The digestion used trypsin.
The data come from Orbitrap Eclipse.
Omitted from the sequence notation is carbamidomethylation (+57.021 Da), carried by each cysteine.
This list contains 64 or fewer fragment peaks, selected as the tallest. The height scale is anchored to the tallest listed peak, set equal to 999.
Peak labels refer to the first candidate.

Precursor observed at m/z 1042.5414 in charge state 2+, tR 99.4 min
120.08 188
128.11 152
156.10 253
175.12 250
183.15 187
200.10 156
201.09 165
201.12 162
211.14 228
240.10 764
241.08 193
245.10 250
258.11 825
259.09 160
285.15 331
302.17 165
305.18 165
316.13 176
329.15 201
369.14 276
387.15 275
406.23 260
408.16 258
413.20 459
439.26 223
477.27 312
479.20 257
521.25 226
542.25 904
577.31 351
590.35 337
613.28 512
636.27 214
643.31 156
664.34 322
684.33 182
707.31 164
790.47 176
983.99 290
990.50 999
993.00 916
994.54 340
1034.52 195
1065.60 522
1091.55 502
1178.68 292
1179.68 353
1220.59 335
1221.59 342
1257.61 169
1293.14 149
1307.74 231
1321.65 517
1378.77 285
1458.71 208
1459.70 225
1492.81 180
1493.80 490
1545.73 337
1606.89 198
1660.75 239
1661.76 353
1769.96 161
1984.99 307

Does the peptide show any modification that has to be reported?
Yes, it carries oxidation on M3.

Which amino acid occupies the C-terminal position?
Lysine [K].

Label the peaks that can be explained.
y3 (305.18); y4 (406.23); y5 (477.27); y6 (590.35); y8 (790.47); y11 (1065.60); y12 (1178.68); y15 (1492.81); b3 (316.13); b4 (479.20); b6 (707.31); y2-17 (201.12); b6-64 (643.31); immonium F (120.08); y12 isotope (1179.68)

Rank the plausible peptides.
APM(ox)YLDAQIAGFTVLATSAK
Estimated confidence: firm, 99%

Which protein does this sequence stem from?
Anonymous antigen-1, putative (TGME49_312630, S8ERI9), residues 766 to 785.

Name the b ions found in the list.
b3, b4 and b6.